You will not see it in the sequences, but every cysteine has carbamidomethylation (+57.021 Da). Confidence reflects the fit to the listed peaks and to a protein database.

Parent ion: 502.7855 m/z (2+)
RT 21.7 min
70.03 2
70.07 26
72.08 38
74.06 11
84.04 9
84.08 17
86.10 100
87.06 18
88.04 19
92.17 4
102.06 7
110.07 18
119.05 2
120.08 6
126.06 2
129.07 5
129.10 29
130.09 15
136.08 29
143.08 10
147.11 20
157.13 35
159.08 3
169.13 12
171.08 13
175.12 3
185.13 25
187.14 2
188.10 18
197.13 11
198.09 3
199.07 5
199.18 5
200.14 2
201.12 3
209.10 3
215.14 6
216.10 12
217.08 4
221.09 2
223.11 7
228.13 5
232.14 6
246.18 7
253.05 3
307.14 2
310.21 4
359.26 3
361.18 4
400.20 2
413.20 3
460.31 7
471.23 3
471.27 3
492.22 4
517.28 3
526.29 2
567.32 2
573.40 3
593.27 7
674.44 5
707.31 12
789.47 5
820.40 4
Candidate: NTDTITLVK (confidence 99%)
Theoretical neutral mass: 1003.5550 Da
Precursor error: +1.5 ppm
Share of listed intensity explained: 51%
Bond coverage: 7 of 8
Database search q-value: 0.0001
Source protein: Dihydroorotase (pyrC, B6ER91)
Location: 304-312
Protein's organism: Aliivibrio salmonicida
Measured neutral mass: 1003.556 Da
Order not shown by the fragments: N1-T2
Peak identities:
72.08 V immonium
74.06 T immonium
84.08 K-NH3 immonium
86.10 L/I immonium
87.06 a1
88.04 D immonium
129.10 y1-H2O
130.09 y1-NH3
147.11 y1
188.10 a2
198.09 b2-H2O
199.07 b2-NH3
216.10 b2
246.18 y2
359.26 y3
460.31 y4
573.40 y5
674.44 y6
789.47 y7
Probable co-eluting peptide: ALINTMEGR/2 at m/z 502.76, with y1 175.12, b2 185.13, y2 232.14, y3 361.18, y4 492.22, y5 593.27, y6 707.31, y7 820.40

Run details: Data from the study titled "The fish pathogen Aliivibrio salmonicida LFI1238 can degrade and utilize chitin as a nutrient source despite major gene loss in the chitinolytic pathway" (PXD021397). The biological material was derived from Aliivibrio salmonicida LFI1238. Sample conditions: strain: LFI1238; medium: minimal medium with 1% beta-chitin as sole carbon source; time: mid-exponential phase. Enzymatic digestion was performed using trypsin. How were the spectra acquired? On Q Exactive, using HCD.